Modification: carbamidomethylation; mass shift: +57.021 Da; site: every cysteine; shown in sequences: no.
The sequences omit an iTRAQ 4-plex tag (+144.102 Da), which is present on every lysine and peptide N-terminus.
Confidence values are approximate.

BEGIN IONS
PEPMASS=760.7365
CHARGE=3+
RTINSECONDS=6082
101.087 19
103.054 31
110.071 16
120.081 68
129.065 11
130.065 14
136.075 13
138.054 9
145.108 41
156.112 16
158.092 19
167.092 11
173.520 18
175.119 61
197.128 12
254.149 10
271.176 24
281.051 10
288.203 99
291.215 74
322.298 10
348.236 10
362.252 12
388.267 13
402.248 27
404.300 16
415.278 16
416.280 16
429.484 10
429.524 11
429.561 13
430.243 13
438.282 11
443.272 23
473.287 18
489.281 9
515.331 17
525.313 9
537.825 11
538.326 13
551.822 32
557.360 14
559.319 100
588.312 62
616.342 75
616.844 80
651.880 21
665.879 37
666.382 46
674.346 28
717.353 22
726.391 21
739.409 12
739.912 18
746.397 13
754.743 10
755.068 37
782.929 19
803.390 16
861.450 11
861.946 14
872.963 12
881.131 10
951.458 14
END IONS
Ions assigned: 175.119: y1 +R | 288.203: y2 +I | 559.319: y5 +AAE | 674.346: y6 +D | 803.390: y7 +E | 473.287: b3 +VTQ | 588.312: b4 +D | 717.353: b5 +E | 551.822: b7^2 +LK | 616.342: b8^2 +E | 665.879: b9^2 +V | 739.409: b10^2 +F | 861.450: b12^2 +ED | 158.092: y1-NH3 | 271.176: y2-NH3 | 754.743: precursor-H2O^3 | 755.068: precursor-NH3^3 | 402.248: int. KE | 515.331: int. ELK | 120.081: F immonium | 145.108: cleaved tag | 616.844: b8^2 13C | 666.382: b9^2 13C | 739.912: b10^2 13C | 861.946: b12^2 13C
Peptide call: VTQDELKEVFEDAAEIR (confidence 99%)
Elemental formula: C94[13C]6H162N24[15N]2O34; Cleavages seen: 11 of 16; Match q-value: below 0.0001; Species: Homo sapiens; Precursor neutral mass: 2279.188 Da; Residues the ladder does not order: V1-Q3, L6-K7, A13-E15

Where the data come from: The sample was obtained from Homo sapiens. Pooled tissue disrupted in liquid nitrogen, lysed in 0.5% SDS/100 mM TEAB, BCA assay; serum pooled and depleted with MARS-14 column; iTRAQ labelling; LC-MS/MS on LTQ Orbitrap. Conditions of this sample: material: brain vessel tissue; groups in itraq mix: control and three intracranial aneurysm subgroups (pooled). Protease used: trypsin. MS instrument: LTQ Orbitrap | fragmentation: HCD.